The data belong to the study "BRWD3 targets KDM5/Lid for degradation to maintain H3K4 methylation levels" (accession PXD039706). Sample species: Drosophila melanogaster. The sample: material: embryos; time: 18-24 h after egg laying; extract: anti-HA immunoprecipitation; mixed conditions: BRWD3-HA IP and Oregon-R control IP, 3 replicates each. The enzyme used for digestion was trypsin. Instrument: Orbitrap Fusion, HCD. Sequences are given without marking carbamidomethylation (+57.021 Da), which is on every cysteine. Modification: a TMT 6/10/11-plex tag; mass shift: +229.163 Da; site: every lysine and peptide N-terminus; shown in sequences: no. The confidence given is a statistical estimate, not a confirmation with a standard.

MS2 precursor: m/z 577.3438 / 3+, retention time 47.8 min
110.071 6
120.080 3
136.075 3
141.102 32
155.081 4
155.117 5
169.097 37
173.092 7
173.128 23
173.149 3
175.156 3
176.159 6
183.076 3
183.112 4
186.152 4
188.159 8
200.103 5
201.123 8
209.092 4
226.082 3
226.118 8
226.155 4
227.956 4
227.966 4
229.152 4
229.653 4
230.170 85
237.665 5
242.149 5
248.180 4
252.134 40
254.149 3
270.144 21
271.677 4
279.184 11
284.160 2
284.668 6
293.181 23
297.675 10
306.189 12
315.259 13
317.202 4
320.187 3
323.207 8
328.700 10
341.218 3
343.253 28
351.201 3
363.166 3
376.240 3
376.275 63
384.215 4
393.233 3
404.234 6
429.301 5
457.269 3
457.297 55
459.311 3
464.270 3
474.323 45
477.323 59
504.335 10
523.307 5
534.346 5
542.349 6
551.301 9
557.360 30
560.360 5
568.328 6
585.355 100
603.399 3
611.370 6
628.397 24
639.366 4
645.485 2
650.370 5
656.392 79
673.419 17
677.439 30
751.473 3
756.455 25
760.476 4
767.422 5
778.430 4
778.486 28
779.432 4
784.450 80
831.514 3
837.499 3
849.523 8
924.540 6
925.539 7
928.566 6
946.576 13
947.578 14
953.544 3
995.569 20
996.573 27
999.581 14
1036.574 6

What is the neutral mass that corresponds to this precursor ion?
Computed: 1729.010 Da. Method: (m/z − 1.00728) × 3.

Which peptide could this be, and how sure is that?
LNQAQPATVTTK
Reliability: 99%

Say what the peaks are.
b3 = 585.355, cleaved tag = 230.170, b5 = 784.450, b4 = 656.392, y1 = 376.275, y2 = 477.323, b2 = 457.297, int(PAT-H2O) = 252.134, int(PA) = 169.097, int(PA-CO) = 141.102, y4 = 677.439, a3 = 557.360, y5 = 778.486, b1 = 343.253, a5 = 756.455, a4 = 628.397, int(TV-CO) = 173.128, int(PAT) = 270.144, y7 M+1 = 947.578, a1 = 315.259, y7 = 946.576, int(TV) = 201.123, int(QP) = 226.118, y6 = 849.523, int(AT) = 173.092, y7-H2O = 928.566, b3-NH3 = 568.328, a2 = 429.301, int(QA) = 200.103, b5-NH3 = 767.422, y3-H2O = 560.360, y5-H2O = 760.476, int(TV-H2O) = 183.112, b4-NH3 = 639.366, int(AT-H2O) = 155.081, y6-H2O = 831.514, y2-H2O = 459.311

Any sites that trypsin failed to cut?
None.